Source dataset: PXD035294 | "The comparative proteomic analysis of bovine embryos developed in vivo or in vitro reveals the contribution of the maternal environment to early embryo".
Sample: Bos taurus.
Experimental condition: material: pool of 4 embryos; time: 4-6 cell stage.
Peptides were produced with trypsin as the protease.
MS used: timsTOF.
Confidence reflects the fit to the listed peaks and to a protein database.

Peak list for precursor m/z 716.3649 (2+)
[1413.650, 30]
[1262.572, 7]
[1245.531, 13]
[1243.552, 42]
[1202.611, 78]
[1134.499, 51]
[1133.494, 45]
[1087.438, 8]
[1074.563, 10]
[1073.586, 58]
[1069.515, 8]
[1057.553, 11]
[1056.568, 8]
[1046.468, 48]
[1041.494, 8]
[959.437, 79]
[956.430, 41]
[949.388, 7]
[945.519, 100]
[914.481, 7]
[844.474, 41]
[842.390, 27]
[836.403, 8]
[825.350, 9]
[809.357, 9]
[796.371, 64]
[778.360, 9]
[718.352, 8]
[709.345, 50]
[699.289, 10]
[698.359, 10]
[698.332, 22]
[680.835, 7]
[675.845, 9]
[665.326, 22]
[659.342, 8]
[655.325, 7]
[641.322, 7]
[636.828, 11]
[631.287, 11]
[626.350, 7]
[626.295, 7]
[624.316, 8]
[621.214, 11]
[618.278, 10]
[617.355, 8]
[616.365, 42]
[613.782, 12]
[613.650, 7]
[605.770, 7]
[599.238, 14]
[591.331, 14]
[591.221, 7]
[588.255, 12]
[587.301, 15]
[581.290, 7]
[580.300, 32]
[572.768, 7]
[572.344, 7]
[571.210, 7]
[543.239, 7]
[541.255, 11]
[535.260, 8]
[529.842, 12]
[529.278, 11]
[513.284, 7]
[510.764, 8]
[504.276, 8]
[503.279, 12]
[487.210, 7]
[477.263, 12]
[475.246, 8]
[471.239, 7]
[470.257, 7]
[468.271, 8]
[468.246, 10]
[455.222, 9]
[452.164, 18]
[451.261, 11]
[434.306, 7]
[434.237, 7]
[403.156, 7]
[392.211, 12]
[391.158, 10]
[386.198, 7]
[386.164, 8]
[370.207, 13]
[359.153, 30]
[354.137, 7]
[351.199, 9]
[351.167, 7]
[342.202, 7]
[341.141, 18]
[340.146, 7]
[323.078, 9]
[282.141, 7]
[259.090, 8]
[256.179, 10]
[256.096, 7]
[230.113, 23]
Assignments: 503.28 y4, 616.37 y5, 844.47 y7, 945.52 y8, 1073.59 y9, 1202.61 y10, 230.11 b2, 359.15 b3, 487.21 b4, 588.26 b5, 1056.57 y9-NH3, 341.14 b3-H2O, 699.29 b6-H2O, 342.20 int(EVL), 386.16 int(QEQ), 470.26 int(LENL), 471.24 int(EVLE)
Match: TQEQTEVLENLK
Confidence: very high
Modifications: none; Chemical formula: C60H102N16O24; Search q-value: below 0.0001; Protein: Huntingtin-interacting protein 1 (HIP1, F1MWF0); Residues: 529-540; Species: Bos taurus; Observed mass: 1430.715 Da
Likely co-fragmented peptide: GLQSSYSEEYLR (2+, m/z 716.33): 386.20 b4, 451.26 y3, 709.35 y5, 959.44 y7, 1046.47 y8